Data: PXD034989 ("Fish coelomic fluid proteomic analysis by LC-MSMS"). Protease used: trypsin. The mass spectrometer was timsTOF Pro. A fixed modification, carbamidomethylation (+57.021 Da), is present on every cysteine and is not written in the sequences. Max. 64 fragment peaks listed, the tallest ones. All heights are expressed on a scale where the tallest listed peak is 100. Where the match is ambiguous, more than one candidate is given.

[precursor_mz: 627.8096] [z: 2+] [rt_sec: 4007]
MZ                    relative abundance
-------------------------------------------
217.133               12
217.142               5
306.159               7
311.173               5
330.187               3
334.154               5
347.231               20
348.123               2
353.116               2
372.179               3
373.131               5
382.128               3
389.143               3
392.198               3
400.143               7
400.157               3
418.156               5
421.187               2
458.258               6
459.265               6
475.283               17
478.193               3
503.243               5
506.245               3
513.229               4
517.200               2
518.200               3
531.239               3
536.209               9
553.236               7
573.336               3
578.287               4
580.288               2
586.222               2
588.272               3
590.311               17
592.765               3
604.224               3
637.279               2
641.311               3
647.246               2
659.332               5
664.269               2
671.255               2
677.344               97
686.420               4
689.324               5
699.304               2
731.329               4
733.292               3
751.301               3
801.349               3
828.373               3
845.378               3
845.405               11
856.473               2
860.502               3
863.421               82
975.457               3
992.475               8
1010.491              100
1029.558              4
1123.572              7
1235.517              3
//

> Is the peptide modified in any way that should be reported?
The answer is no.

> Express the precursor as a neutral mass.
1253.605 Da [(m/z − 1.00728) × 2].

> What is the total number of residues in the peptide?
It has 10 residues.

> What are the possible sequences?
MIFWSDQSLK
Estimated confidence: 0.99

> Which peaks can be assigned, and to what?
a2 (217.133), internal FW-CO (306.159), internal FW (334.154), y3 (347.231), internal WSD (389.143), b3 (392.198), internal SDQS (418.156), internal FWS (421.187), y4-NH3 (458.258), y4 (475.283), internal WSDQ (517.200), internal FWSD (536.209), y5 (590.311), y6-H2O (659.332), y6 (677.344), y7-H2O (845.405), y7 (863.421), y8-H2O (992.475), y8 (1010.491), y9 (1123.572)

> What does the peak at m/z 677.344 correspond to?
Identity of m/z 677.344: y6 - the last 6 residues (SDQSLK), charge 1+.

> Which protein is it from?
Low-density lipoprotein receptor-like (ldlrb, A0A8D0DDB6, Sander lucioperca), residues 447 to 456.